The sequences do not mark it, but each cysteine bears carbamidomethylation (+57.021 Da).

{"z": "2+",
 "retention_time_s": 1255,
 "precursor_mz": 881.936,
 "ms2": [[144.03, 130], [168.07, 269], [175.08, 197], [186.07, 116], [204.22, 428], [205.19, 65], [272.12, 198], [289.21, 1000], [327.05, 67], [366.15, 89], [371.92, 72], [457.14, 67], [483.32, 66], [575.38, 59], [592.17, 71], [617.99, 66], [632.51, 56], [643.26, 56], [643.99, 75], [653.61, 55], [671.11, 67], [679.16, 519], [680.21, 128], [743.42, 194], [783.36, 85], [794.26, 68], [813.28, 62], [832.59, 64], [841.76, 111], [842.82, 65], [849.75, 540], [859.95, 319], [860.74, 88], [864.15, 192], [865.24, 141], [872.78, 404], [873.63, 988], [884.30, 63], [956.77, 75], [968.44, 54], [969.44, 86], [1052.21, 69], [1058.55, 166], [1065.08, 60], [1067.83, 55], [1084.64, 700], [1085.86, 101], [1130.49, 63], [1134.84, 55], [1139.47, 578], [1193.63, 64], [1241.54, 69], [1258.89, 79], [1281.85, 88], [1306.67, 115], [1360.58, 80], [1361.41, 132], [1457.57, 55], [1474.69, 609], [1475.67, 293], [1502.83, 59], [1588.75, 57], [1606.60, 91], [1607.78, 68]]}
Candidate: RSNVLTGLQDSSTDNR
Est. probability: 99%
Modified residues: none
Formula: C69H119N25O29
Calculated monoisotopic mass: 1761.8606 Da
Intensity explained: 46%
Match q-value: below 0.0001
Source protein: E3 SUMO-protein ligase CBX4 (CBX4, O00257)
Protein's organism: Homo sapiens
Observed mass: 1761.857 Da
Matched peaks: {"y1": 175.08, "y2-NH3": 272.12, "y2": 289.21, "b4": 457.14, "y5-NH3": 575.38, "y5": 592.17, "y6": 679.16, "y6 M+1": 680.21, "y7": 794.26, "b8": 841.76, "b8 M+1": 842.82, "p-H2O++": 872.78, "b9": 969.44, "b10": 1084.64, "y11": 1193.63, "b12-NH3": 1241.54, "b12": 1258.89, "y12": 1306.67, "b14": 1474.69, "b14 M+1": 1475.67, "y14-NH3": 1502.83, "y15": 1606.60, "y15 M+1": 1607.78}

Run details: Species in the dataset: Homo sapiens and Human coronavirus OC43. Recorded for this sample: strain: HEK293; material: cells. The peptides result from digestion with trypsin. Spectra were acquired by HCD fragmentation; the instrument was Orbitrap Fusion Lumos. Low-resolution MS/MS; allow 0.5 m/z on fragment masses.